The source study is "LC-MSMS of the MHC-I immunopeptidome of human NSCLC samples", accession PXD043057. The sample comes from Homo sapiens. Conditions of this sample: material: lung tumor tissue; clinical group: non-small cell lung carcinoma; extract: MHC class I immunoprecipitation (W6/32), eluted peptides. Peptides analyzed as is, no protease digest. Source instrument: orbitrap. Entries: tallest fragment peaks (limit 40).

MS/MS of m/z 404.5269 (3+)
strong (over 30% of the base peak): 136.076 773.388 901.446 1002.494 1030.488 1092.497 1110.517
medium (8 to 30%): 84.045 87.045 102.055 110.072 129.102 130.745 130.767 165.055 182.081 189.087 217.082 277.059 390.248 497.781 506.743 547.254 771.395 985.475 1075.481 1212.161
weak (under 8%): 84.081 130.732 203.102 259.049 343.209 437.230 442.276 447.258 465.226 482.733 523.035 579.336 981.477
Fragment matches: 182.081 y1 +Y | 981.477 y7 | 1110.517 y8 +E | 773.388 b6 | 901.446 b7 +Q | 1030.488 b8 +E | 482.733 y7-NH3^2 | 1092.497 y8-H2O | 547.254 y8-NH3^2 | 506.743 b8-H2O^2 | 203.102 a2 | 1002.494 a8 | 84.045 immonium E-H2O | 102.055 immonium E | 136.076 immonium Y
ID: TERETRQEY
Est. probability: 99%
Formula: C49H78N16O20
Theoretical neutral mass: 1210.5578 Da
Precursor mass error: +0.9 ppm
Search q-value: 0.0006
Source protein: V-type proton ATPase subunit H (ATP6V1H, Q9UI12)
Protein's organism: Homo sapiens
Stretches of unproven order: R3-R6